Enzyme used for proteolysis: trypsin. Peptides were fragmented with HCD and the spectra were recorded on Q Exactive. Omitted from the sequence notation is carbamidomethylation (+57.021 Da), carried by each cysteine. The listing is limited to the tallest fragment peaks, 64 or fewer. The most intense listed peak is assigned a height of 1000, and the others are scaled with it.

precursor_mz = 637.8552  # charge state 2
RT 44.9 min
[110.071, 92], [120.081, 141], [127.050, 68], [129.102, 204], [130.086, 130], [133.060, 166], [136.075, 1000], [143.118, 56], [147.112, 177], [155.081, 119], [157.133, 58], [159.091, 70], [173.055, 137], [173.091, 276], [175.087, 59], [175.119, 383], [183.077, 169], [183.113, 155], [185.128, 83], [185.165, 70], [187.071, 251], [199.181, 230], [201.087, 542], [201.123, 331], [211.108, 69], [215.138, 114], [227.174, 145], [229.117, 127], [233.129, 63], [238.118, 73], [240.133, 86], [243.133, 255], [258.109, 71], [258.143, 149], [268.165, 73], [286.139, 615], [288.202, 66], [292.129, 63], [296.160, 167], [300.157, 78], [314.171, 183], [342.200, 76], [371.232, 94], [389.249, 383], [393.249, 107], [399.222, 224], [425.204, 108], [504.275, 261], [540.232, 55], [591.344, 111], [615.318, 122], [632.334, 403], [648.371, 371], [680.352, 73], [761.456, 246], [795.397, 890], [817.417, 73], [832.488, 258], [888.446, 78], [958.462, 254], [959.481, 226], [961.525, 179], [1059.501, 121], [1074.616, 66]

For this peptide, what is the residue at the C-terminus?
Lysine (K).

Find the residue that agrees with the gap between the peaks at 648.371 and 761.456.
A gap of 113.085 fits leucine or isoleucine (L/I), residue mass 113.084.

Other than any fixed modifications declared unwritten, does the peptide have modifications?
No, there is none to report.

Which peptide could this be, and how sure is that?
EALEALGPTFVK (99%)

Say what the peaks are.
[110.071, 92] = n/a, [120.081, 141] = imm F, [127.050, 68] = n/a, [129.102, 204] = y1-H2O, [130.086, 130] = y1-NH3, [133.060, 166] = n/a, [136.075, 1000] = n/a, [143.118, 56] = n/a, [147.112, 177] = y1, [155.081, 119] = n/a, [157.133, 58] = n/a, [159.091, 70] = n/a, [173.055, 137] = n/a, [173.091, 276] = a2, [175.087, 59] = n/a, [175.119, 383] = n/a, [183.077, 169] = b2-H2O, [183.113, 155] = n/a, [185.128, 83] = n/a, [185.165, 70] = n/a, [187.071, 251] = n/a, [199.181, 230] = n/a, [201.087, 542] = b2, [201.123, 331] = n/a, [211.108, 69] = n/a, [215.138, 114] = n/a, [227.174, 145] = n/a, [229.117, 127] = n/a, [233.129, 63] = n/a, [238.118, 73] = n/a, [240.133, 86] = n/a, [243.133, 255] = n/a, [258.109, 71] = n/a, [258.143, 149] = n/a, [268.165, 73] = int(LGP), [286.139, 615] = n/a, [288.202, 66] = n/a, [292.129, 63] = n/a, [296.160, 167] = b3-H2O, [300.157, 78] = n/a, [314.171, 183] = b3, [342.200, 76] = n/a, [371.232, 94] = n/a, [389.249, 383] = n/a, [393.249, 107] = y3, [399.222, 224] = n/a, [425.204, 108] = b4-H2O, [504.275, 261] = n/a, [540.232, 55] = n/a, [591.344, 111] = y5, [615.318, 122] = n/a, [632.334, 403] = n/a, [648.371, 371] = y6, [680.352, 73] = n/a, [761.456, 246] = y7, [795.397, 890] = n/a, [817.417, 73] = n/a, [832.488, 258] = y8, [888.446, 78] = n/a, [958.462, 254] = n/a, [959.481, 226] = n/a, [961.525, 179] = y9, [1059.501, 121] = n/a, [1074.616, 66] = y10

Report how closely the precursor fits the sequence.
Theoretical m/z 637.8532; mass error +3.2 ppm.

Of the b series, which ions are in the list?
b2 and b3.

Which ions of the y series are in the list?
y1, y3, y5, y6, y7, y8, y9 and y10.

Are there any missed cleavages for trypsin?
No missed cleavages.